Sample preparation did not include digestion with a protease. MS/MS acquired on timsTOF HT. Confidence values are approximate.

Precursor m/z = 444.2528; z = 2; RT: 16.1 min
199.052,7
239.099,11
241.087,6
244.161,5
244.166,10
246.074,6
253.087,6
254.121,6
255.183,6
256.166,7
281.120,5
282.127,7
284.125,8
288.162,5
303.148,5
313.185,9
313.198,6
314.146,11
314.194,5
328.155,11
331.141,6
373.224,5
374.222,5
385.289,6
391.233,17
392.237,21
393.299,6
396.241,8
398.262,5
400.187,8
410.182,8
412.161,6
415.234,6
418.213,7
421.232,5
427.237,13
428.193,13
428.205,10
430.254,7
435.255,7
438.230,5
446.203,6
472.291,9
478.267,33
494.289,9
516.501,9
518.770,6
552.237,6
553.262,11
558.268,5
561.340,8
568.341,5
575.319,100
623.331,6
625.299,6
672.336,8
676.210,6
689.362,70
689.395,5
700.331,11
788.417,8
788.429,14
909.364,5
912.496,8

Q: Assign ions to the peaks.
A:
- y_2 +PK, 244.166
- y_3 +F, 391.233
- y_4 +S, 478.267
- y_5 +P, 575.319
- y_5^2+, 288.162
- y_6 +N, 689.362
- y_7 +V, 788.429
- b_3 +VVN, 313.185
- y_3-18, 373.224
- y_6-17, 672.336
- parent-18^2+, 435.255
- internal NPSF, 446.203

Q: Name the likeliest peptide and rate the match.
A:
- VVNPSFPK: confident

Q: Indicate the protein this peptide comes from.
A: Inactive pancreatic lipase-related protein 1 (Pnliprp1, Q5BKQ4), residues 424 to 431.

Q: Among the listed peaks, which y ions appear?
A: y2, y3, y4, y5, y6 and y7.